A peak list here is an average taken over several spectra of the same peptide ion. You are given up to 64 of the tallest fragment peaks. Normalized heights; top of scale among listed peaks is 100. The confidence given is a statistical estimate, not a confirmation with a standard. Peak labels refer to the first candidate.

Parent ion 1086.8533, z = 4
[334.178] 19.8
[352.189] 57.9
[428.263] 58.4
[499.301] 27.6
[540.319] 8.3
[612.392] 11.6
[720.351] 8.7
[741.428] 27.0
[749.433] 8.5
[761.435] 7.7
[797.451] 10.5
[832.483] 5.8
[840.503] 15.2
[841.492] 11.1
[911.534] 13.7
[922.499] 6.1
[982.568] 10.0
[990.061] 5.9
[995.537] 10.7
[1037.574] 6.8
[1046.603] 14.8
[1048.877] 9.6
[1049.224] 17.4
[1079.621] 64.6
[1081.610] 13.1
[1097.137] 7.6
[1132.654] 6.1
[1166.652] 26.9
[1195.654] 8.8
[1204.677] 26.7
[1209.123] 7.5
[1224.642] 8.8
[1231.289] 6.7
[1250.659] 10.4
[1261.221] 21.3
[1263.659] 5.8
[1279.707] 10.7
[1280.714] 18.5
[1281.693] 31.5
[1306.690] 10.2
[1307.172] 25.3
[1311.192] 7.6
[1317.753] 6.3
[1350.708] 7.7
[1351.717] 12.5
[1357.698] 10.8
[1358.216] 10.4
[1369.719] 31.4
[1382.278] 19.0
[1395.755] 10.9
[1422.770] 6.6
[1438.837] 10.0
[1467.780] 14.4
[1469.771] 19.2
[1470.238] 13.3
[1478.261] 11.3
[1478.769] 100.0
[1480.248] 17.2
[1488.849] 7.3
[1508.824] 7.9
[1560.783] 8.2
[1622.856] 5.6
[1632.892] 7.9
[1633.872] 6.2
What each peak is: y11 at 1079.62; y4 at 428.26; y13 at 1281.69; y5 at 499.30; y7 at 741.43; y12 at 1166.65; y28++ at 1382.28; y8 at 840.50; y15 at 1467.78; y9 at 911.53; y14-NH3 at 1351.72; y6 at 612.39; b24+++ at 841.49; y10 at 982.57; y11++ at 540.32; y14-H2O at 1350.71; b28++ at 1488.85; y37+++ at 1263.66
Candidate peptides:
1. LTLDITNLTDKPQKLN[Deamidated]VALTASGLLELVSDSPAAVELAPGVR (toss-up)
2. LTLDITN[Deamidated]LTDKPQKLNVALTASGLLELVSDSPAAVELAPGVR (long shot)
These differ only in where the modification sits.
Species: Escherichia coli

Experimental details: organism=Escherichia coli. Precursor fragmentation: HCD.